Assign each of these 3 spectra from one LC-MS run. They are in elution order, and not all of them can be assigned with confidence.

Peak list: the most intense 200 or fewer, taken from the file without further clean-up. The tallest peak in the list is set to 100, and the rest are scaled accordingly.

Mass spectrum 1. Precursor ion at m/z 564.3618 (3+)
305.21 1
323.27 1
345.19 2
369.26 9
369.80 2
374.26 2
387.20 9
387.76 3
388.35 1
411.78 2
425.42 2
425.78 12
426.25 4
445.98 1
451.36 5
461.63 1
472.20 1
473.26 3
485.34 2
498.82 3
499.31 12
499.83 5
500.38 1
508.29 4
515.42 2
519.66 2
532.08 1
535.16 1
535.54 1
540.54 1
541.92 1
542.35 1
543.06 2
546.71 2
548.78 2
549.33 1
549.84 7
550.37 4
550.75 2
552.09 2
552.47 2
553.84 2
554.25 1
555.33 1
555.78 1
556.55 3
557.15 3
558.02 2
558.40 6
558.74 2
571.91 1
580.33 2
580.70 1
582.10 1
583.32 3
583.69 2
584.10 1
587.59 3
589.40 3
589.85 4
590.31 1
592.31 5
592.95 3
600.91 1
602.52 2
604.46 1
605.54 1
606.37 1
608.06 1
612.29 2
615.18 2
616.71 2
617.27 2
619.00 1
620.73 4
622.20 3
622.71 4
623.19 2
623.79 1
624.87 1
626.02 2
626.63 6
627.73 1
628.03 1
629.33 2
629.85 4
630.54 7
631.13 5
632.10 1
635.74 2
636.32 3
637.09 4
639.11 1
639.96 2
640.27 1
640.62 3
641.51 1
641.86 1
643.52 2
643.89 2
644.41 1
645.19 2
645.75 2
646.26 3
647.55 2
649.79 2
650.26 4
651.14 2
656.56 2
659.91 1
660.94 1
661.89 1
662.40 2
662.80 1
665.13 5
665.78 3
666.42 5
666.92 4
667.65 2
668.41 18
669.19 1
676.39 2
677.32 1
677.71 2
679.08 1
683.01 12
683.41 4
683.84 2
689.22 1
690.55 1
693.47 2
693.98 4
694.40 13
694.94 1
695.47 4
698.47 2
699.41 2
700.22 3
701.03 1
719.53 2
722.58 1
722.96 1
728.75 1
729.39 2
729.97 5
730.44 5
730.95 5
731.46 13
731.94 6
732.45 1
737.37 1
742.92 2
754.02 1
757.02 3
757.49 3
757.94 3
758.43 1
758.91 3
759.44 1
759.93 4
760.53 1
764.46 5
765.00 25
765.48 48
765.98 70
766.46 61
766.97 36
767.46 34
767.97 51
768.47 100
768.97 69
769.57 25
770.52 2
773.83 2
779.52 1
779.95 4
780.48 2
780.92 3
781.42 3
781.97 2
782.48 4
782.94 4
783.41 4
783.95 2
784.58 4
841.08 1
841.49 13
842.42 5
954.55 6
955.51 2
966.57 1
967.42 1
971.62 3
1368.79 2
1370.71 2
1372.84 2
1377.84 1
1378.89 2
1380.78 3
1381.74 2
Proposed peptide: (+304.21)-K(+304.21)IFEGGK(+304.21)
Confidence: likely
Alternative assignments: (+304.21)-K(+304.21)LFEGGK(+304.21) [unlikely]
Mass alone cannot separate the I and L versions.
Neutral mass: 1690.064 Da
Peaks accounted for, taking the likeliest candidate: 451.36: y1, 508.29: y2, 694.40: y4, 841.49: y5, 954.55: y6, 369.26: b1^2, 425.78: b2^2, 499.31: b3^2, 842.42: y5 iso1, 955.51: y6 iso1

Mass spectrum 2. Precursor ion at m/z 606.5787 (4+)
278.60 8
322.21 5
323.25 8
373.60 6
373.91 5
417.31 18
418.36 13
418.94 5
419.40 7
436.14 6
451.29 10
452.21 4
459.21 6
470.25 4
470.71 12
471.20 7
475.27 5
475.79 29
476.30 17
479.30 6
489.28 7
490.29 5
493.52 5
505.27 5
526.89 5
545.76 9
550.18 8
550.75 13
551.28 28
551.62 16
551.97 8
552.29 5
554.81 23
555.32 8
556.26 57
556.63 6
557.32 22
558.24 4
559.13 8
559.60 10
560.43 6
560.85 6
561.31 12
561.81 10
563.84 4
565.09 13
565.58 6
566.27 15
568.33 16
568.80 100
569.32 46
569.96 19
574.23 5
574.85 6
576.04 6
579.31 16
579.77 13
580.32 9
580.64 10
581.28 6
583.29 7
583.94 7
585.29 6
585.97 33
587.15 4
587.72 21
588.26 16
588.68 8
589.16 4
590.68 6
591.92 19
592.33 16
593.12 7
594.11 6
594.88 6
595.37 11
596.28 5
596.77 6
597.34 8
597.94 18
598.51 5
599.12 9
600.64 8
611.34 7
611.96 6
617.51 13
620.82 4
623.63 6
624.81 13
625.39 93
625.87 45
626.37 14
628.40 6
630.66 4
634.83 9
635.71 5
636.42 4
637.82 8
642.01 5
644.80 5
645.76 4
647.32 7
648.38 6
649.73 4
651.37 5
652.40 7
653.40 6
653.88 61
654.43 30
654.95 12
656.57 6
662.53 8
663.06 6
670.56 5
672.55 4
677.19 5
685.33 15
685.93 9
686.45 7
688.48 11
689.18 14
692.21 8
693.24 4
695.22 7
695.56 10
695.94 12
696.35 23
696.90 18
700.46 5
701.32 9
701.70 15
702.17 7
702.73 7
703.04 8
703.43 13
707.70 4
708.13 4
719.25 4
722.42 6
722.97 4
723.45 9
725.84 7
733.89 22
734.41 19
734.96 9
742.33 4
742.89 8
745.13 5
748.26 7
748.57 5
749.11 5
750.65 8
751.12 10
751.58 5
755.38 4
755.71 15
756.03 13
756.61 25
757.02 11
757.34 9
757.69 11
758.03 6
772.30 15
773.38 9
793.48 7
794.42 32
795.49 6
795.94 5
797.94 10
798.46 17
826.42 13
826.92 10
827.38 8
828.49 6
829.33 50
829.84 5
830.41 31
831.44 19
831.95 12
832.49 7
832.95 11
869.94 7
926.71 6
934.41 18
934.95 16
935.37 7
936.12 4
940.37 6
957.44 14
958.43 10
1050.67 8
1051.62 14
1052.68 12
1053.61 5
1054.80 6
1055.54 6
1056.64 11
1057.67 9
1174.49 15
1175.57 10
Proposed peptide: (+304.21)-K(+304.21)VNWIGC(+57.02)QGSEPHFR
Confidence: confident
Chemical formula: C96[13C]14H169N27[15N]4O28S; Theoretical neutral mass: 2422.2825 Da; Neutral mass: 2422.286 Da
Peaks accounted for: 322.21: y2, 459.21: y3, 556.26: y4, 685.33: y5, 772.30: y6, 829.33: y7, 957.44: y8, 1174.49: y10, 587.72: y10^2, 794.42: y13^2, 568.80: b4^2, 625.39: b5^2, 653.88: b6^2, 733.89: b7^2, 797.94: b8^2, 826.42: b9^2, 934.41: b11^2, 1051.62: b13^2, 773.38: y6 iso1, 958.43: y8 iso1, 1175.57: y10 iso1

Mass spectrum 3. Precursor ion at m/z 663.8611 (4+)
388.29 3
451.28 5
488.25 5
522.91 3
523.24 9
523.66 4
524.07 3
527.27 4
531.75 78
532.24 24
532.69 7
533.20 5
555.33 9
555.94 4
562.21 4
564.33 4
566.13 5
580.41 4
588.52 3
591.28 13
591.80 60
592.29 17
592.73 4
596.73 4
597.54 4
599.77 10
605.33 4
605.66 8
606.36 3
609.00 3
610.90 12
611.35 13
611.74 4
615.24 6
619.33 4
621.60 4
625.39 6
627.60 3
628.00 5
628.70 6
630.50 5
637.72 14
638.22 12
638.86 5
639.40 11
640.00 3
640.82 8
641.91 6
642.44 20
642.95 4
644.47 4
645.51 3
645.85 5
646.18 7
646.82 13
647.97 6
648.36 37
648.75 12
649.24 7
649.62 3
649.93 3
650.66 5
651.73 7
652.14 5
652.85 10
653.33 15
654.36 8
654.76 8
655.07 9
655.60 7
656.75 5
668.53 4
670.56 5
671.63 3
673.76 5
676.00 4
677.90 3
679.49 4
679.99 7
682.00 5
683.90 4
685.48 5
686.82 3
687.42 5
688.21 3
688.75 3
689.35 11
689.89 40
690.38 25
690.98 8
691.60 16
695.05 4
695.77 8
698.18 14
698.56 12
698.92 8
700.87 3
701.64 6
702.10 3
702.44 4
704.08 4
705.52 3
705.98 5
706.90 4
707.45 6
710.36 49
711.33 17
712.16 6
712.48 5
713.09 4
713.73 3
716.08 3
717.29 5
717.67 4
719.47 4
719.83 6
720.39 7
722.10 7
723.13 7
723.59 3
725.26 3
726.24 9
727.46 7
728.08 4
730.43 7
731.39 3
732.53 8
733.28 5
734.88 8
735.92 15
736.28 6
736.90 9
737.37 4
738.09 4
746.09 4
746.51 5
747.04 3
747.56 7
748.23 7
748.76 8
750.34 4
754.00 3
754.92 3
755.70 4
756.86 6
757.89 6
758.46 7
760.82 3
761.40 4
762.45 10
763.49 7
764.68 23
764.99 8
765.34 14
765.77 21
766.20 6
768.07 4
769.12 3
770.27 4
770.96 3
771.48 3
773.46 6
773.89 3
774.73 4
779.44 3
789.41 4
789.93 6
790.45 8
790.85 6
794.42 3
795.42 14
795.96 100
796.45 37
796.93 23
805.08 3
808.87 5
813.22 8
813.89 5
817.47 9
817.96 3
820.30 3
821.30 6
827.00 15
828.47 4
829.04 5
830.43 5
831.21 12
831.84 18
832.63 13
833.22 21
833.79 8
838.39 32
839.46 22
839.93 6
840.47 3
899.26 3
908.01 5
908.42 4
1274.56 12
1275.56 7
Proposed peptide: (+304.21)-SATWK(+304.21)PVPDSHQGPAFYR
Confidence: confident
Chemical formula: C110[13C]14H184N28[15N]4O32; Theoretical neutral mass: 2651.4106 Da; Neutral mass: 2651.415 Da
Peaks accounted for: 653.33: y5, 710.36: y6, 838.39: y7, 531.75: y9^2, 1274.56: y11, 637.72: y11^2, 735.92: y13^2, 564.33: b3, 591.80: b5^2, 689.89: b7^2, 795.96: b9^2, 648.36: b12^3, 827.00: b17^3, 654.36: y5 iso1, 711.33: y6 iso1, 1275.56: y11 iso1

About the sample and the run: Sample: Macaca mulatta. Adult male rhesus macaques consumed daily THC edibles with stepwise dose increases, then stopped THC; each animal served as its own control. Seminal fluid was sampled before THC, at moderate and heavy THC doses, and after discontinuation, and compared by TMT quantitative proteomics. Seminal fluid proteins digested on S-Trap micro with trypsin, labelled with TMTpro 18-plex in two plexes with pooled references; 2D reversed-phase fractionation (20 fractions), 140-min LC, Orbitrap Fusion SPS-MS3. Conditions of this sample: run type: fraction series; material: seminal fluid; mixed conditions: pre-THC, moderate THC, heavy THC and post-discontinuation samples plus pooled reference. Digested with trypsin. Instrument: Orbitrap Fusion. Fragments were measured at unit resolution, so match them within 0.5 m/z.